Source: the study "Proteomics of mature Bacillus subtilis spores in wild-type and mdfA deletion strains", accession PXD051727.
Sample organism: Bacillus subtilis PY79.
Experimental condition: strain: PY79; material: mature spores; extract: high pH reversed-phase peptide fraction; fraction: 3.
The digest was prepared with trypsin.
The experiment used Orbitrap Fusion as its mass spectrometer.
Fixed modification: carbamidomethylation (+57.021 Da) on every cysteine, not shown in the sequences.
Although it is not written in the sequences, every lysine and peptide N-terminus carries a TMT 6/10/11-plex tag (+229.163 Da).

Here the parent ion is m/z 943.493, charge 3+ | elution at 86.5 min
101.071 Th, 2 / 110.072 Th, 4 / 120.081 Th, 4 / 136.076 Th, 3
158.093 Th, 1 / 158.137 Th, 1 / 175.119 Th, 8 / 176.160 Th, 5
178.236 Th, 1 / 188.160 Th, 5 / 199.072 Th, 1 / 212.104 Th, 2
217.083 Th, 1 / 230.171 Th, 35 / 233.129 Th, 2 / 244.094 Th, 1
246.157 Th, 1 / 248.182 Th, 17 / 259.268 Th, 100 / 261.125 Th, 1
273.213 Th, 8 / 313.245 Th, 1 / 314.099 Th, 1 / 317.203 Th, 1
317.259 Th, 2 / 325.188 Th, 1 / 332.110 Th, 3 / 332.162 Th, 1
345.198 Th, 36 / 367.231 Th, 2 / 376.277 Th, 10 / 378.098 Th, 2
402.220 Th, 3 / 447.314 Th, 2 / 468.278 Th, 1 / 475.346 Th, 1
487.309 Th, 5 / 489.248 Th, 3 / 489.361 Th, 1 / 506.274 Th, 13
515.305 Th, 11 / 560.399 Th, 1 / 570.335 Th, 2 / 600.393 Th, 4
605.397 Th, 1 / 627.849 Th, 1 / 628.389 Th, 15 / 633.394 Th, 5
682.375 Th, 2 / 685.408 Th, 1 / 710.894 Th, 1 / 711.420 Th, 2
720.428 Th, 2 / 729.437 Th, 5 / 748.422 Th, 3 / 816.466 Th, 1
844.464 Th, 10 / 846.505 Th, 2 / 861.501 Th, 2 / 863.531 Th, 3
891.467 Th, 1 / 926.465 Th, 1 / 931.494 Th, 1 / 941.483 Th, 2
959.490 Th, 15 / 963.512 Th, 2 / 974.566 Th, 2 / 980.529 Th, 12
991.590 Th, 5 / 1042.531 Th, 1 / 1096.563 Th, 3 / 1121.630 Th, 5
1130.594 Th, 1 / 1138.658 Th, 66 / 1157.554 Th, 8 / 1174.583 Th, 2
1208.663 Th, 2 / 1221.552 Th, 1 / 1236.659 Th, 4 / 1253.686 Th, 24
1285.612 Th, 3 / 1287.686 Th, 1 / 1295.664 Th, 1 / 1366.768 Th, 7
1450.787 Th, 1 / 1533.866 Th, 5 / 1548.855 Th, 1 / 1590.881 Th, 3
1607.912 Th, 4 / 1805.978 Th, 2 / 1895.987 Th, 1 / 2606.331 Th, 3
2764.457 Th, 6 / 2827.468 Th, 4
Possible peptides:
1. N(deam)GLLTDDM(ox)DQLLDFQKPYAR [confident]
Formula: C119[13C]8H200N28[15N]2O40S; Theoretical neutral mass: 2827.4468 Da; Matched intensity: 60%; Precursor neutral mass: 2827.457 Da; Order taken from the database: M8-D9, Q10-L11, P17-Y18
Ions assigned: 175.119 y1+, 246.157 y2+, 506.274 y4+, 863.531 y5+, 991.590 y6+, 1138.658 y7+, 1253.686 y8+, 1366.768 y9+, 1607.912 y11+, 345.198 b1+, 402.220 b2+, 515.305 b3+, 628.389 b4+, 729.437 b5+, 844.464 b6+, 959.490 b7+, 1221.552 b9+, 158.093 y1-NH3+, 489.248 y4-NH3+, 846.505 y5-NH3+, 974.566 y6-NH3+, 1121.630 y7-NH3+, 1236.659 y8-NH3+, 1590.881 y11-NH3+, 1805.978 y13-CH4SO+, 711.420 b5-H2O+, 941.483 b7-H2O+, 1042.531 b8-CH4SO+, 1157.554 b9-CH4SO+, 1285.612 b10-CH4SO+, 317.203 a1+, 487.309 a3+, 600.393 a4+, 816.466 a6+, 931.494 a7+, 199.072 int TD-H2O, 217.083 int TD, 233.129 int PY-CO, 244.094 int DQ, 261.125 int PY, 314.099 int TDD-H2O, 332.110 int TDD, 332.162 int PYA, 378.098 int DDM(ox), 633.394 int FQK, 748.422 int DFQK, 101.071 imm. Q, 120.081 imm. F, 136.076 imm. Y, 230.171 intact tag